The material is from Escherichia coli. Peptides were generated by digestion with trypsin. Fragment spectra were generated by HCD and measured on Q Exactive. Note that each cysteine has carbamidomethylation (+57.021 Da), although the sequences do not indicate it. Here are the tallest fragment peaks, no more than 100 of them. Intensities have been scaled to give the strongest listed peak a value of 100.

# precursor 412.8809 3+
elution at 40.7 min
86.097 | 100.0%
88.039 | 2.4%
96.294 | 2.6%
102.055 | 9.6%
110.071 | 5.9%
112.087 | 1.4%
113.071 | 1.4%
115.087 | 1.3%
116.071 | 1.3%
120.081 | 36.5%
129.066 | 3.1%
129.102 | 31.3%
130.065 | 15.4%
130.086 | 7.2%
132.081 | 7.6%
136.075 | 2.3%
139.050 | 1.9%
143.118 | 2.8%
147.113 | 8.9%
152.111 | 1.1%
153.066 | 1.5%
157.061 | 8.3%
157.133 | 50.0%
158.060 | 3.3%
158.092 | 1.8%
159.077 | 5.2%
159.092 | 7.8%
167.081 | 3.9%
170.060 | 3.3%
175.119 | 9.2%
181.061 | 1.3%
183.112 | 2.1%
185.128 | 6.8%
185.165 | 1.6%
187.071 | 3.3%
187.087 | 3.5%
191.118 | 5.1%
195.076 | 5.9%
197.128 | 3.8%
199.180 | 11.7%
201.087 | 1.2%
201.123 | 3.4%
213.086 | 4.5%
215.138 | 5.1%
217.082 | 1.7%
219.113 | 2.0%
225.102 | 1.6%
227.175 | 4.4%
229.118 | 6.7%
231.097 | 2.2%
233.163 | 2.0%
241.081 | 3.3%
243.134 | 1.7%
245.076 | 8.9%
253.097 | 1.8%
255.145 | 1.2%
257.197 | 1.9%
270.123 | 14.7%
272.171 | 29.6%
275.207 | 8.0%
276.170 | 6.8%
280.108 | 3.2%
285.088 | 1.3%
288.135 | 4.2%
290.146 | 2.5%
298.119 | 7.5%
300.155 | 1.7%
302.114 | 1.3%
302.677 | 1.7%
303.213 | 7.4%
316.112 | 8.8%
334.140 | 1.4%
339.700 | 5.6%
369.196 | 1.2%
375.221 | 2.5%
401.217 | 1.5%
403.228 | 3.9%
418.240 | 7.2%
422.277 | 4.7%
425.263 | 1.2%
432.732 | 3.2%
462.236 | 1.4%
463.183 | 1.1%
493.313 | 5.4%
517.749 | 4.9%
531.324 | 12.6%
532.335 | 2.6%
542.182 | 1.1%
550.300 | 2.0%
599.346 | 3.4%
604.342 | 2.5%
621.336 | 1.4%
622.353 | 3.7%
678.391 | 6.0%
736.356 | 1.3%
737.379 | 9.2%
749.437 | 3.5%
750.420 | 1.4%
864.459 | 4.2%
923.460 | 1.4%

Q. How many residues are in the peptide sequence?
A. The peptide is 10 residues long.

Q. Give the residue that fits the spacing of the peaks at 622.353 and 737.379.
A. The residue matching the gap of 115.026 is aspartate (D), residue mass 115.027.

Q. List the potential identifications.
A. AIEWDEAFKK
Chance of being right: 0.99
Alternatives: none found

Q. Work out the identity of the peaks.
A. immonium L/I = 86.097, immonium D = 88.039, immonium E = 102.055, immonium F = 120.081, y1-H2O = 129.102, y1-NH3 = 130.086, y1 = 147.113, a2 = 157.133, immonium W = 159.092, b2 = 185.128, AF-CO internal = 191.118, EA internal = 201.087, IE-CO internal = 215.138, DE-CO internal = 217.082, AF internal = 219.113, IE internal = 243.134, DE internal = 245.076, y2-H2O = 257.197, y2 = 275.207, FK internal = 276.170, WD internal = 302.114, y5-H2O 2+ = 302.677, DEA internal = 316.112, y6 2+ = 369.196, y3 = 422.277, y7 2+ = 462.236, DEAF internal = 463.183, y4 = 493.313, y8-H2O 2+ = 517.749, y5-H2O = 604.342, y5 = 622.353, y6 = 737.379, y7 = 923.460